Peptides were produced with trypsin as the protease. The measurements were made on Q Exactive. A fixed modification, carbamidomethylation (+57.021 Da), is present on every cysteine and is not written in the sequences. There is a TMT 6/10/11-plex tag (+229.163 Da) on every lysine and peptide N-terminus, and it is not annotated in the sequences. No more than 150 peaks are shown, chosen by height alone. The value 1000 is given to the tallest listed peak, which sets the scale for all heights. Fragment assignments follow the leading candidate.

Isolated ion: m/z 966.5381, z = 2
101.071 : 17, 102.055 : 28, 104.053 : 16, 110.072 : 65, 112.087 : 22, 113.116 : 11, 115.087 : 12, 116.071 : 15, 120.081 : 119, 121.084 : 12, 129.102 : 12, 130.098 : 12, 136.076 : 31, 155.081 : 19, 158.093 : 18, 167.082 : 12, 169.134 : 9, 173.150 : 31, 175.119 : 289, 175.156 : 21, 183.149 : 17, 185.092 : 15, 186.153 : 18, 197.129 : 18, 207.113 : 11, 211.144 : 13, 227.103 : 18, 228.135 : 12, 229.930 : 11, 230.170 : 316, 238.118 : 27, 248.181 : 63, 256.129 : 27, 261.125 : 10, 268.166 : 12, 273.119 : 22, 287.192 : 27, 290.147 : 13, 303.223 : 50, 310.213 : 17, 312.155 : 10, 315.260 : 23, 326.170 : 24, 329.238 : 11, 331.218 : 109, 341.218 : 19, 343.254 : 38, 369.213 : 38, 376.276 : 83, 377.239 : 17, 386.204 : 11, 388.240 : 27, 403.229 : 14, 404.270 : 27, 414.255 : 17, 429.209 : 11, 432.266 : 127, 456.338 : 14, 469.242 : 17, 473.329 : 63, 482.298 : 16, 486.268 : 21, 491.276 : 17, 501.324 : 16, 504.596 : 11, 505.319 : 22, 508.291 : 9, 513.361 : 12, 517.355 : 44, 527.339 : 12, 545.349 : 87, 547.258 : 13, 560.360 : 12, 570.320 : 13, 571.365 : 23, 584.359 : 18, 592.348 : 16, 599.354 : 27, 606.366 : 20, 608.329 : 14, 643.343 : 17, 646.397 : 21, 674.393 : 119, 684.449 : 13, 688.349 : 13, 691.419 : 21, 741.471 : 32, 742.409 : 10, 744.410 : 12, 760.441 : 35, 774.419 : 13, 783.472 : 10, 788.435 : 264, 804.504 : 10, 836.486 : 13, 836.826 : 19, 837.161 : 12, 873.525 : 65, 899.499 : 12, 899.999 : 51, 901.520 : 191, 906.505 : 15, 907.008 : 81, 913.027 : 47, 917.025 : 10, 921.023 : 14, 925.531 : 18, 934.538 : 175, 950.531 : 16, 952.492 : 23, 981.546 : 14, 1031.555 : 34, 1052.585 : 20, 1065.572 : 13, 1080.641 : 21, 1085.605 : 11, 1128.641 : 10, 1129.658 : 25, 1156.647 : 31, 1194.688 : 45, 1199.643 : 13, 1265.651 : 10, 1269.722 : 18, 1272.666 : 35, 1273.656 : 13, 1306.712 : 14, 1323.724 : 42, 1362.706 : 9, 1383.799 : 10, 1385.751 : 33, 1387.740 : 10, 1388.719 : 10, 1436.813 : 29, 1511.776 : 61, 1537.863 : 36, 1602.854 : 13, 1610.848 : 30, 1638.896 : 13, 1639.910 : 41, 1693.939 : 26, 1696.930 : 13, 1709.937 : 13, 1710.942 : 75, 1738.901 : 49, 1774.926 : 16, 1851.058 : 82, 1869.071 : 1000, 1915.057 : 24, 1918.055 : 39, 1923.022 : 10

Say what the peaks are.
{"102.055": "immonium E", "104.053": "immonium M", "112.087": "immonium R-NH3", "158.093": "y(1)-NH3", "175.119": "y(1)", "230.170": "tag ion", "238.118": "internal-PSA-H2O", "256.129": "internal-PSA", "273.119": "y(2)-NH3", "290.147": "y(2)", "303.223": "a(1)", "331.218": "b(1)", "369.213": "internal-IPSA", "386.204": "y(3)-NH3", "403.229": "y(3)", "404.270": "a(2)", "414.255": "b(2)-H2O", "432.266": "b(2)", "482.298": "internal-PSAIL", "486.268": "y(4)-CH4SO", "517.355": "a(3)", "527.339": "b(3)-H2O", "545.349": "b(3)", "599.354": "y(5)-CH4SO", "646.397": "a(4)", "674.393": "b(4)", "760.441": "a(5)", "783.472": "y(7)-CH4SO", "788.435": "b(5)", "873.525": "a(6)", "901.520": "b(6)", "934.538": "precursor-CH4SO^2", "981.546": "b(7)-NH3", "1031.555": "y(9)", "1080.641": "y(10)-CH4SO", "1085.605": "b(8)", "1128.641": "a(9)", "1156.647": "b(9)", "1194.688": "y(11)-CH4SO", "1269.722": "b(10)", "1323.724": "y(12)-CH4SO", "1436.813": "y(13)-CH4SO", "1537.863": "y(14)-CH4SO"}

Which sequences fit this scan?
  TTIENIPSAILM[Oxidation]IDR [99%]